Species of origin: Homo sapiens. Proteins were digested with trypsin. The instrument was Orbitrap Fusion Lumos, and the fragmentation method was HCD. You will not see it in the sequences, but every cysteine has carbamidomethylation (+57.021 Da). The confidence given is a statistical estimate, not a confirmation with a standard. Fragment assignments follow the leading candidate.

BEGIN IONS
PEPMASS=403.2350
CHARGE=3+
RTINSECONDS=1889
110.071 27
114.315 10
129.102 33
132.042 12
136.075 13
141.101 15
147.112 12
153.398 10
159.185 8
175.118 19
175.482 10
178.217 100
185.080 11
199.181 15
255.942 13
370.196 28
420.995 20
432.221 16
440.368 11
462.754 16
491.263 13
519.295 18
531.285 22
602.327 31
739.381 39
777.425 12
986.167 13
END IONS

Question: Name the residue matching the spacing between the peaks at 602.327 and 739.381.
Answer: The residue mass of histidine (H) is 137.059, which matches the gap of 137.054.

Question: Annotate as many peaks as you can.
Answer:
  110.071 immonium H
  175.118 y1+
  199.181 a2+
  370.196 y6++
  432.221 y3+
  491.263 y7++
  531.285 y4+
  602.327 y5+
  739.381 y6+

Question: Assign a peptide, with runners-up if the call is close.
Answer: LIK[GG]HAVQER (99%)

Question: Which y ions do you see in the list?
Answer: y1, y3, y4, y5, y6 and y7.